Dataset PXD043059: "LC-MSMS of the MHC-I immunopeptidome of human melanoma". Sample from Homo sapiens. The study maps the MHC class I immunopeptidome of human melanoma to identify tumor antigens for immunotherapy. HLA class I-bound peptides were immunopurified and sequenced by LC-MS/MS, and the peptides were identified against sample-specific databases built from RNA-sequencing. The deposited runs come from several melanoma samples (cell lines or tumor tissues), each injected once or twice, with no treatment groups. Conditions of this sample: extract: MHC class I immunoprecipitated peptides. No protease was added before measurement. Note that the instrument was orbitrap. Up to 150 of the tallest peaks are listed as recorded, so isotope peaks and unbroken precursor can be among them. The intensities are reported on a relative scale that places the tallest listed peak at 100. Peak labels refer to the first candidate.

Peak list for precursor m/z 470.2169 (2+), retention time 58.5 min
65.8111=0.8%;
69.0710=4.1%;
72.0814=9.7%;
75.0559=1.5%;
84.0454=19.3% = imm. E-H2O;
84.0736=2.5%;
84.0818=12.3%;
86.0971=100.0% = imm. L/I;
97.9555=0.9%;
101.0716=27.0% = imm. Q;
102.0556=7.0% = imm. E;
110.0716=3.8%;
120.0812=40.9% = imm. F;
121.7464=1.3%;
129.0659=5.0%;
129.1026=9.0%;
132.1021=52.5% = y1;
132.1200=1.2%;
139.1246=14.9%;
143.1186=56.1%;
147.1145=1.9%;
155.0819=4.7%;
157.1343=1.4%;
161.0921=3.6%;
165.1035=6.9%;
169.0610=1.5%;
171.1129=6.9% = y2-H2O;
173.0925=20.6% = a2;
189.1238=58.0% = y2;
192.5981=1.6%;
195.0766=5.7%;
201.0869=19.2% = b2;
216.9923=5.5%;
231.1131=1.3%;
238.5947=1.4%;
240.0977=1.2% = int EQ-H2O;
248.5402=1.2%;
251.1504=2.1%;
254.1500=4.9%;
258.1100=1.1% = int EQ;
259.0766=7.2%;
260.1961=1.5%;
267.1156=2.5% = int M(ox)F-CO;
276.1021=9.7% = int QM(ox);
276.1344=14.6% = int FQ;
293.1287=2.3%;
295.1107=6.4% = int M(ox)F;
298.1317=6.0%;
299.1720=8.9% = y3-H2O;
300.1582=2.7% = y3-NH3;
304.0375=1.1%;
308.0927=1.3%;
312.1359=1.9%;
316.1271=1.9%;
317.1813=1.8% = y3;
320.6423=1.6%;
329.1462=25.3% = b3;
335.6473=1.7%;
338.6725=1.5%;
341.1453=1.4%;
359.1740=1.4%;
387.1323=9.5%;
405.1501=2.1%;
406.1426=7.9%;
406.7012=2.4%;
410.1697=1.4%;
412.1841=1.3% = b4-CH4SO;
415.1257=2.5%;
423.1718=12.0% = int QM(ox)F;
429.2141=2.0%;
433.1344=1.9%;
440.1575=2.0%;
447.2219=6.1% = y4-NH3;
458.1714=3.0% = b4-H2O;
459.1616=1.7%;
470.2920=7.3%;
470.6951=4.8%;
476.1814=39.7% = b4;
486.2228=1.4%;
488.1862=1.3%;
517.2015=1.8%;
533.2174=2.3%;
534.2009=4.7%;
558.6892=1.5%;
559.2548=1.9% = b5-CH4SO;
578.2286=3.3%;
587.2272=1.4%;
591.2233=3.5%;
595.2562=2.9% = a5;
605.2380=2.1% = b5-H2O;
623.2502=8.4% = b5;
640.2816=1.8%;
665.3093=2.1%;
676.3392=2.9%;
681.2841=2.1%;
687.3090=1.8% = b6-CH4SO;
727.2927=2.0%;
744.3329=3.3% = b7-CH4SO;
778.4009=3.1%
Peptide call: AEQM(ox)FQGI 0.99
Mods: oxidation on M4; Chemical formula: C40H62N10O14S; Calculated monoisotopic mass: 938.4168 Da; Mass error: +2.6 ppm; Share of listed intensity explained: 65%; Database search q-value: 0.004